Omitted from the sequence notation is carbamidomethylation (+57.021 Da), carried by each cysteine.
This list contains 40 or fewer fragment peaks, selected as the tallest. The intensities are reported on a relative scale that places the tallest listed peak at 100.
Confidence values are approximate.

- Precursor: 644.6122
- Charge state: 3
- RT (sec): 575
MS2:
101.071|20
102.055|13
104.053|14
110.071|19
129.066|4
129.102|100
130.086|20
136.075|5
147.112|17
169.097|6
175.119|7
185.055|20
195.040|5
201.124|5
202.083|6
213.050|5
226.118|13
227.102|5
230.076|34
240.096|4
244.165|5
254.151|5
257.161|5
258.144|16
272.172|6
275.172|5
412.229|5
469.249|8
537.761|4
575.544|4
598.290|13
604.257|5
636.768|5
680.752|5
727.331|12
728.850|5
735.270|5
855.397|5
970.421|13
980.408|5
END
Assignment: DNMDKMQVDQEEGHQK, 99%
Modified residues: none | Molecular formula: C76H122N24O31S2 | Calculated monoisotopic mass: 1930.8149 Da | Error: -0.1 ppm | Share of listed intensity explained: 74% | Cleavages seen: 11 of 15 | Protein match: Heat shock 70 kDa protein 4L (HSPA4L, O95757) | Precursor neutral mass: 1930.815 Da | Order not fixed by the main ion series: D1-N2, M3-D4, K5-M6, Q7-V8
Annotated peaks: Imm-Q = 101.07; Imm-E = 102.06; Imm-M = 104.05; Imm-H = 110.07; y1-H2O = 129.10; y1-NH3 = 130.09; y1 = 147.11; a2 = 202.08; b2-NH3 = 213.05; b2 = 230.08; y2-H2O = 257.16; y2-NH3 = 258.14; y2 = 275.17; y3 = 412.23; y4 = 469.25; y5 = 598.29; y6 = 727.33; y12 2+ = 728.85; b6 = 735.27; y7 = 855.40; y8 = 970.42

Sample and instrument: The sample under study is from Homo sapiens. Conditions of this sample: run type: fraction series; material: post-mortem brain tissue; clinical group: dementia; fraction: ERLIC fraction 11. The proteins had been digested by trypsin. Ion dissociation was performed by HCD.